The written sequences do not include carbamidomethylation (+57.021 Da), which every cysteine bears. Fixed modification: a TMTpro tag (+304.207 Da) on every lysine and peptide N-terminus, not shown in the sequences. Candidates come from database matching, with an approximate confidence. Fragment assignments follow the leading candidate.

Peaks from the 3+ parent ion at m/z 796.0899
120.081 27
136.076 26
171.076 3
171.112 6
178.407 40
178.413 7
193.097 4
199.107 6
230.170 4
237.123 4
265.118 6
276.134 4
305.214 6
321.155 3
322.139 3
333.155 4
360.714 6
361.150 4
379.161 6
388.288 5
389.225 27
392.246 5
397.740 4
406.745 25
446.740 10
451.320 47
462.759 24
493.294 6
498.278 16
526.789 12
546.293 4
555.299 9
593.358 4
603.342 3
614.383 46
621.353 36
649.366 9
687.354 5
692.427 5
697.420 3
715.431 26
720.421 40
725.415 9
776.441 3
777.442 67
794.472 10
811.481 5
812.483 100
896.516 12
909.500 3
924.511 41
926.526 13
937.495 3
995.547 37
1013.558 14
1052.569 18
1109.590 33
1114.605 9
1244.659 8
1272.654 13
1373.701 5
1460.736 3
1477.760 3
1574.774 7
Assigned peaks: {"451.320": "y1+ +K", "614.383": "y2+ +Y", "715.431": "y3+ +T", "812.483": "y4+ +P", "406.745": "y4++", "926.526": "y5+ +N", "1013.558": "y6+ +S", "1114.605": "y7+ +T", "392.246": "b1+ +S", "493.294": "b2+ +T", "621.353": "b3+ +Q", "720.421": "b4+ +V", "777.442": "b5+ +G", "924.511": "b6+ +F", "995.547": "b7+ +A", "1052.569": "b8+ +G", "1109.590": "b9+ +G", "1272.654": "b10+ +Y", "1373.701": "b11+ +T", "1460.736": "b12+ +S", "1574.774": "b13+ +N", "697.420": "y3-H2O+", "794.472": "y4-H2O+", "397.740": "y4-H2O++", "909.500": "y5-NH3+", "498.278": "y6-H2O++", "687.354": "y10-H2O++", "603.342": "b3-H2O+", "593.358": "a3+", "692.427": "a4+", "896.516": "a6+", "1244.659": "a10+", "171.112": "int PT-CO", "199.107": "int PT", "237.123": "int YT-CO", "265.118": "int YT", "276.134": "int GFA", "322.139": "int GYT", "333.155": "int GFAG", "379.161": "int GGYT", "120.081": "immonium F", "136.076": "immonium Y", "305.214": "whole tag"}
Proposed sequence: STQVGFAGGYTSNPTYK (99%)
Intensity explained: 80%
Protein's organism: Homo sapiens
Observed mass: 2385.248 Da
Termini: one end was not made by the enzyme
Residues whose order the peaks leave open: none

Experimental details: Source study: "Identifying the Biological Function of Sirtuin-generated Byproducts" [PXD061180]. Sample organism: Homo sapiens. Protein cleavage by trypsin. Instrument = Orbitrap Fusion Lumos; fragmentation = HCD.